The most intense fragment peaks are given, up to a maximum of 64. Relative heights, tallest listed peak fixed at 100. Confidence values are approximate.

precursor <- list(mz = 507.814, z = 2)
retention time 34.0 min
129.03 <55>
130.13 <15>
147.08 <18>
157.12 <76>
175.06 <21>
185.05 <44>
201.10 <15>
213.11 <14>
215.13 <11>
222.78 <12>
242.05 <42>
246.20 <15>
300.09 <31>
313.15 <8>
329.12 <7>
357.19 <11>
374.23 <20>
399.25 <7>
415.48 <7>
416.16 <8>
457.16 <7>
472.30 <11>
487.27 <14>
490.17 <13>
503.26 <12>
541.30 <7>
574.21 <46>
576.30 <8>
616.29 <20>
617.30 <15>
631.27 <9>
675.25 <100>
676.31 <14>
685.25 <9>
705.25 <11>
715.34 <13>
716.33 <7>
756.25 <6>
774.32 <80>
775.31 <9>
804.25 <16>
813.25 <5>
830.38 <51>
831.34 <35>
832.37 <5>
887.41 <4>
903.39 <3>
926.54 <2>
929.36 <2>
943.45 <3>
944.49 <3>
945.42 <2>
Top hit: ALDVLEKVK (prob. 0.99)
Theoretical neutral mass: 1013.6121 Da; Share of listed intensity explained: 45%; Bond coverage: 8 of 8; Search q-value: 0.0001; Protein match: Chaperonin containing TCP1 subunit 6A S homeolog (cct6a.S, Q6GMA6); Residues: 130-138; Taxon: Xenopus laevis; Neutral mass: 1013.613 Da; Order not fixed by the main ion series: none
Matched peaks: y1 at 147.08 | y2 at 246.20 | y3 at 374.23 | y4 at 503.26 | y5 at 616.29 | y6 at 715.34 | y7 at 830.38 | y7++ at 416.16 | y8 at 943.45 | y8++ at 472.30 | b2 at 185.05 | b3 at 300.09 | b4 at 399.25 | y1-H2O at 129.03 | y3-NH3 at 357.19 | y8-NH3 at 926.54 | a2 at 157.12 | y6 13C at 716.33 | y7 13C at 831.34

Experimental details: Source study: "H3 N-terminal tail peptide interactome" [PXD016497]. organism=Xenopus laevis. For digestion, trypsin was used. MS instrument: Orbitrap Fusion | fragmentation: HCD. Fragment m/z values are accurate only to about 0.5.